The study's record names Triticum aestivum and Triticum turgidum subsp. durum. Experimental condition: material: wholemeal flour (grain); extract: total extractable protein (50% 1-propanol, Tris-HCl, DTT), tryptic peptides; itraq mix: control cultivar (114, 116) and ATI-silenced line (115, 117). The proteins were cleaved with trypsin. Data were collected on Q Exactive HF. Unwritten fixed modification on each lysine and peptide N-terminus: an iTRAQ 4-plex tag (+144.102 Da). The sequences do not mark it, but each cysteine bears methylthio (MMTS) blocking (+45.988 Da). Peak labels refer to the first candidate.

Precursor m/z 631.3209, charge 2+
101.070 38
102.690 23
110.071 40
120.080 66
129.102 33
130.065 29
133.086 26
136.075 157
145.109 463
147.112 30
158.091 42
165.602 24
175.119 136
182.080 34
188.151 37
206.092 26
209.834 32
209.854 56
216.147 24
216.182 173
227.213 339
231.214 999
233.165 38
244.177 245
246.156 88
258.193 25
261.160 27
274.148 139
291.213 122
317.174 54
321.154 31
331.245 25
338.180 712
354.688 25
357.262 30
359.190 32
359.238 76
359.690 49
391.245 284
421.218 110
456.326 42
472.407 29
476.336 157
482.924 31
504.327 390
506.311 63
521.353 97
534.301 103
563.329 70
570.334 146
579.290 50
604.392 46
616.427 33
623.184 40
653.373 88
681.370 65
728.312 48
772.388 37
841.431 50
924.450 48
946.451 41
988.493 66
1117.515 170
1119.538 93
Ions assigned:
338.180	y2
145.109	intact tag
136.075	imm. Y
274.148	b1
175.119	y1
421.218	b2
534.301	b3
246.156	a1
653.373	a4
988.493	y8
120.080	imm. F
681.370	b4
506.311	a3
924.450	b7
158.091	y1-NH3
321.154	y2-NH3
Proposed sequence: EFLFAGN[Deamidated]YR (confidence 0.99)
Modifications: deamidation on N7; Chemical formula: C57[13C]3H84N13[15N]O16; Precursor error: +0.9 ppm; Bonds covered: 6 of 8; Observed mass: 1260.627 Da